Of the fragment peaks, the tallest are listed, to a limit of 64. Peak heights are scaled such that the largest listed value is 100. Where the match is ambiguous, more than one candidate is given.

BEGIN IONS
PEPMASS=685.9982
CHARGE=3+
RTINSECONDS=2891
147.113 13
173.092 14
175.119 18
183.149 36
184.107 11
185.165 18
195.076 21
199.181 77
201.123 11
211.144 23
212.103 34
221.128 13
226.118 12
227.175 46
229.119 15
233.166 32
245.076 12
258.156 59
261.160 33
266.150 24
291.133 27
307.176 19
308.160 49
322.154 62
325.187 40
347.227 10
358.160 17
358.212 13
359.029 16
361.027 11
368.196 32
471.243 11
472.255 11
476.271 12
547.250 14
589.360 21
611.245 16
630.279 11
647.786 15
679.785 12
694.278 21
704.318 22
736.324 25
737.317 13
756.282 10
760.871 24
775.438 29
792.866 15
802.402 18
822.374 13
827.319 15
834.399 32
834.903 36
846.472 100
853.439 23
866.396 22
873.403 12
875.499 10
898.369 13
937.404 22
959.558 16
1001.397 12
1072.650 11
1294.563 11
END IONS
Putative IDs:
1. NPLFLLDEIDKM(ox)SSDM(ox)R | 0.99
Modifications: oxidation on M12 and oxidation on M16
Elemental formula: C87H142N22O31S2
Calculated monoisotopic mass: 2054.9653 Da
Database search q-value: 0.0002
Neutral mass: 2054.973 Da
Order not fixed by the main ion series: N1-P2, D7-I9, D10-M12, S13-D15
Peak labels:
y2	322.15
y2-CH4SO	258.16
b3-NH3	308.16
b3	325.19
y14-CH4SO^2+ iso1	834.90
b2	212.10
y14-CH4SO^2+	834.40
y12^2+	736.32
y13-CH4SO^2+	760.87
y8-CH4SO	937.40
y14^2+	866.40
y6-CH4SO	694.28
b2-NH3	195.08
b3-H2O	307.18
y1	175.12
int(LDE)	358.16
y5	611.25
y13^2+	792.87
y11-CH4SO^2+	647.79
y5-CH4SO	547.25
y7-CH4SO	822.37
int(PLF)	358.21
y11^2+	679.79
y8	1001.40
int(LLDE)	471.24
a2	184.11
y11-CH4SO	1294.56
b4	472.26

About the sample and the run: Source organism: Salmonella enterica subsp. enterica serovar Cerro. Conditions of this sample: strain: Cerro 87; material: cell lysate pull-down; medium: LB; treatment: PT-modified DNA probe B12 pull-down. Cleaved with trypsin. These spectra were measured on Q Exactive.